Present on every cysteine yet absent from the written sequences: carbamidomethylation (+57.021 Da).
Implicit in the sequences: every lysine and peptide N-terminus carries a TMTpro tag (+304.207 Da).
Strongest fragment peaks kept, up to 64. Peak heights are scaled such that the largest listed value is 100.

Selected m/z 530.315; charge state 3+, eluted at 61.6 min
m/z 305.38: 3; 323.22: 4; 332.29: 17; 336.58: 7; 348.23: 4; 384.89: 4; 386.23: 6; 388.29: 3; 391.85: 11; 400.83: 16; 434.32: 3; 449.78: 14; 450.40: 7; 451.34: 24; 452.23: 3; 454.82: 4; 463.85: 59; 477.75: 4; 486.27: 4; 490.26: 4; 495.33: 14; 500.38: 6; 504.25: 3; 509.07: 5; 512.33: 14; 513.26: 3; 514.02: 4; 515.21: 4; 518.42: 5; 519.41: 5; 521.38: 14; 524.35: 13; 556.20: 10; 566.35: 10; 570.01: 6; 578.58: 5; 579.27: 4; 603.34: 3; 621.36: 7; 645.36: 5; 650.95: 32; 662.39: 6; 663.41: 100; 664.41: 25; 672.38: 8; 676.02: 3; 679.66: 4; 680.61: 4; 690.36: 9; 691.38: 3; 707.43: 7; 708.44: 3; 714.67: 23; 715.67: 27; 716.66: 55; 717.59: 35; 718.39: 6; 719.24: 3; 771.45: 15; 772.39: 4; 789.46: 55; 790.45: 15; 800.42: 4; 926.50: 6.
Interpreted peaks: y1 451.34, y2 566.35, y3 663.41, y3^2+ 332.29, y4 800.42, y4^2+ 400.83, y5^2+ 450.40, b2 490.26, b3 603.34, b4 690.36, b5 789.46, b6 926.50, b6^2+ 463.85, b7^2+ 512.33, y1-17 434.32, y3-18 645.36, y4-18^2+ 391.85, b4-18 672.38, b5-18 771.45, a1 348.23, p-18^3+ 524.35, y1 13C 452.23, y3 13C 664.41, b4 13C 691.38, b5-18 13C 772.39, b5 13C 790.45
Plausible peptides:
* ANISVHPDK, probability 0.99
Elemental formula: C58[13C]14H119N15[15N]4O20
Calculated monoisotopic mass: 1587.9230 Da
Explained intensity: 55%
From protein: General transcription factor 3C polypeptide 5 (GTF3C5, Q9Y5Q8)
Location: 271-279
Measured neutral mass: 1587.923 Da
Residues the ladder does not order: A1-N2

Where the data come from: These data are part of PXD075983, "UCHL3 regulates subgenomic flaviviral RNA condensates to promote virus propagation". Source species: Homo sapiens. Recorded for this sample: strain: HEK293; material: streptavidin pulldown of cell lysate; extract: biotinylated proteins (BASU proximity labelling, streptavidin enrichment); mixed conditions: ZIKV sfRNA-BoxB or control RNA motif, Zika virus or mock infection. Proteins were proteolysed with trypsin. The instrument was Q Exactive HF, and the fragmentation method was CID. MS2 resolution: low (0.5 m/z tolerance).